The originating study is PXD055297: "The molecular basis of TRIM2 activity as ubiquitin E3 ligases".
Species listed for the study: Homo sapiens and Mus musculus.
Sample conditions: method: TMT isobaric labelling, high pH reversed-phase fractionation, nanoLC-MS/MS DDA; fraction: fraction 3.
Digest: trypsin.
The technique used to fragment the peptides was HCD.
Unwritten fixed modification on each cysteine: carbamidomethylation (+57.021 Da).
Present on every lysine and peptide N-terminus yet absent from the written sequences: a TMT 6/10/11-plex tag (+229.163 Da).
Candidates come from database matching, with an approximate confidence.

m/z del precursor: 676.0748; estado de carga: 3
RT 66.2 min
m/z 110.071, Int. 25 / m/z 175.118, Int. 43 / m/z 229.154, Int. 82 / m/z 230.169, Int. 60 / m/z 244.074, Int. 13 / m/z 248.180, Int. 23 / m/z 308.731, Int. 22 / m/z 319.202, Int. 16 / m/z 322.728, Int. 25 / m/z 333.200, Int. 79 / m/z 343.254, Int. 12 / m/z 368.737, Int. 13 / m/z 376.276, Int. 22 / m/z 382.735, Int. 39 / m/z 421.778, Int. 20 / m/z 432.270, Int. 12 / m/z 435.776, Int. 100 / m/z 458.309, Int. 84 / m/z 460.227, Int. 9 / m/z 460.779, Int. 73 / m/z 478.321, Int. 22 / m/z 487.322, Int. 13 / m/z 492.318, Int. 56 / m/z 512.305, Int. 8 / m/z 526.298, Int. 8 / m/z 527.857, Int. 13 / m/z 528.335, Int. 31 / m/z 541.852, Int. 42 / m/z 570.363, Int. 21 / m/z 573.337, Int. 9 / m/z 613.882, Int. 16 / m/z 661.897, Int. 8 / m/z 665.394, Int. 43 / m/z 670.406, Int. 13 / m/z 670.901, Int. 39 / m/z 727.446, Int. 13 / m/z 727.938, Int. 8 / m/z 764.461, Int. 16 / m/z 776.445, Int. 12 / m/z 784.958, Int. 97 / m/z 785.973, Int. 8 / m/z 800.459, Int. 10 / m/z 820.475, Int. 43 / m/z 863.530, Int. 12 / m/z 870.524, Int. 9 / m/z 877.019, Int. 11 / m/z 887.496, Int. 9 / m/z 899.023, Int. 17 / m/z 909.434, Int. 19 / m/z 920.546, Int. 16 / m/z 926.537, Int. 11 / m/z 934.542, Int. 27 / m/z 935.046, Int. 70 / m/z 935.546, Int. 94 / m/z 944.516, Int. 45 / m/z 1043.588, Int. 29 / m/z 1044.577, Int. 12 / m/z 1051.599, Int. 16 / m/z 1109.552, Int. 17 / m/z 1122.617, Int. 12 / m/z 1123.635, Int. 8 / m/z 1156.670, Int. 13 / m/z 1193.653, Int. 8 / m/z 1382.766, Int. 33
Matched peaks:
175.12,y1
230.17,intact tag
322.73,b2++
435.78,b4++
458.31,y4
492.32,b5++
541.85,b6++
570.36,b7++
573.34,y5
613.88,b8++
661.90,b9-H2O++
670.90,b9++
727.45,b10++
776.45,b11-NH3++
784.96,b11++
800.46,y7
820.48,b12++
870.52,y14++
877.02,b13++
887.50,y8
944.52,y9
1043.59,y10
1156.67,y11
1382.77,y13
Interpretation: GKPEIVGSNLDALVR
Confidence: 0.99
PTMs: only the fixed ones; Theoretical neutral mass: 2025.1988 Da; Error: +1.8 ppm; Matched intensity: 46%; Protein's organism: Mus musculus; Precursor neutral mass: 2025.203 Da